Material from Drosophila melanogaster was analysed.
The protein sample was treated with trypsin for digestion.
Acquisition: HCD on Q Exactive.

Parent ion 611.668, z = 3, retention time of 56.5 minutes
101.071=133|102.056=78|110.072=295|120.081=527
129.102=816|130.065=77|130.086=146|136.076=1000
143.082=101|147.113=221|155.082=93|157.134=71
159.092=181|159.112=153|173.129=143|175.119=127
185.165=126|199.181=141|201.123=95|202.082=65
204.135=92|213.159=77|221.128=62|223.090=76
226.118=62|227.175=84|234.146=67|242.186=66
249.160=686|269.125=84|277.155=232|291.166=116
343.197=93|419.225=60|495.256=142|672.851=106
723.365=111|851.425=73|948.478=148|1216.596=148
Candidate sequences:
* YIVIKPGNPGAIN[+0.9840]GFSGK (prob. 0.98)
Modifications: deamidation on N13
Molecular formula: C85H133N21O24
Share of listed intensity explained: 71%
Bonds covered: 10 of 17
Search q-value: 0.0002
Protein: Ubiquitin carboxyl-terminal hydrolase 36 (scny, Q9VRP5)
Position in protein: 81-98
Taxon: Drosophila melanogaster
Residues the ladder does not order: Y1-I2, V3-I4, P6-N8, G10-A11, I12-N13, G14-F15
Matched peaks:
101.071=133 [?]|102.056=78 [?]|110.072=295 [?]|120.081=527 [immonium F]
129.102=816 [y1-H2O]|130.065=77 [?]|130.086=146 [y1-NH3]|136.076=1000 [immonium Y]
143.082=101 [?]|147.113=221 [y1]|155.082=93 [PG internal]|157.134=71 [?]
159.092=181 [?]|159.112=153 [?]|173.129=143 [?]|175.119=127 [?]
185.165=126 [IV-CO internal]|199.181=141 [?]|201.123=95 [?]|202.082=65 [?]
204.135=92 [y2]|213.159=77 [IV internal]|221.128=62 [?]|223.090=76 [?]
226.118=62 [PGA internal]|227.175=84 [?]|234.146=67 [?]|242.186=66 [IK internal]
249.160=686 [a2]|269.125=84 [PGN internal]|277.155=232 [b2]|291.166=116 [y3]
343.197=93 [?]|419.225=60 [?]|495.256=142 [y5]|672.851=106 [y14(2+)]
723.365=111 [y7]|851.425=73 [y9]|948.478=148 [y10]|1216.596=148 [y13]